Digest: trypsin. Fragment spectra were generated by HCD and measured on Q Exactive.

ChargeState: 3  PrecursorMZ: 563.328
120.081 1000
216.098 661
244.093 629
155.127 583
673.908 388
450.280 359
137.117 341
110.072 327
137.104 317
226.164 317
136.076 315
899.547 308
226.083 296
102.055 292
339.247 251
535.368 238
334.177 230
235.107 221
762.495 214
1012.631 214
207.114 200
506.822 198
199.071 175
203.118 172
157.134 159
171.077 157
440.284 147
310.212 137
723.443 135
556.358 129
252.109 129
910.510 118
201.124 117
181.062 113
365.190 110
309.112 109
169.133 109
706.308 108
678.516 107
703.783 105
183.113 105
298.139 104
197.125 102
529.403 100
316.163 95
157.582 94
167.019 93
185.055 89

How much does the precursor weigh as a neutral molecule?
Using (m/z − 1.00728) × 3, the mass is 1686.962 Da.

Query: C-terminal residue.
K (lysine).

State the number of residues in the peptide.
15 residues in total.

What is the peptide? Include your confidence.
NEVSFVIHNLPVLAK[Label:13C(6)15N(2)], probability 99%

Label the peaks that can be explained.
155.13 y1 | 226.16 y2 | 339.25 y3 | 535.37 y5 | 762.50 y7 | 899.55 y8 | 450.28 y8^2 | 1012.63 y9 | 506.82 y9^2 | 556.36 y10^2 | 244.09 b2 | 137.12 y1-H2O | 226.08 b2-H2O | 216.10 a2 | 207.11 SF-CO internal | 235.11 SF internal | 252.11 HN internal | 310.21 LPV internal | 316.16 VSF-H2O internal | 334.18 VSF internal | 365.19 IHN internal | 102.06 E immonium | 110.07 H immonium | 120.08 F immonium

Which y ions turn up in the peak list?
y1, y2, y3, y5, y7, y8, y9 and y10.

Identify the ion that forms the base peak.
Peak m/z 120.081 -> F immonium: the immonium ion of phenylalanine.

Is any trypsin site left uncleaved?
No site was missed.